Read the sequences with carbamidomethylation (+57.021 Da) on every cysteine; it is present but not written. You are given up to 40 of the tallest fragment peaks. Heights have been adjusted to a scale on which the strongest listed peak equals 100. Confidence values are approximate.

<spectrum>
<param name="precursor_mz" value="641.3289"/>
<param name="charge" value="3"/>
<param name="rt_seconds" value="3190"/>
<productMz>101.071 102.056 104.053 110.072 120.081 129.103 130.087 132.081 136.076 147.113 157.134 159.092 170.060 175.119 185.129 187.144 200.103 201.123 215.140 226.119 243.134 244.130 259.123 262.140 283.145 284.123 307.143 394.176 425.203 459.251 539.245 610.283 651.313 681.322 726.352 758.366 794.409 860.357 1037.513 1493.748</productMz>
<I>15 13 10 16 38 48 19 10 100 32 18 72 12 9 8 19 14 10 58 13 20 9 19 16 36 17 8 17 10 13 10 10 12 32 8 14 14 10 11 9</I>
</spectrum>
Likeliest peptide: IEWAQSGIDKIAANYDK
Match probability: 0.99
Modifications: none
Calculated monoisotopic mass: 1920.9581 Da
Mass error: +3.5 ppm
Observed mass: 1920.965 Da
Marked peaks: 147.113 y1 | 262.140 y2 | 425.203 y3 | 539.245 y4 | 610.283 y5 | 681.322 y6 | 794.409 y7 | 1037.513 y9 | 1493.748 y14 | 243.134 b2 | 129.103 y1-H2O | 130.087 y1-NH3 | 244.130 y2-H2O | 215.140 a2 | 157.134 internal IA-CO | 185.129 internal IA | 200.103 internal AQ | 101.071 imm. Q | 102.056 imm. E | 136.076 imm. Y | 159.092 imm. W

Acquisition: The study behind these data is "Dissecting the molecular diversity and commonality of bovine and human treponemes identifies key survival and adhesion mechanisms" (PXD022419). Sample details: material: cell pellet. Cleaved with trypsin. Spectra from Q Exactive.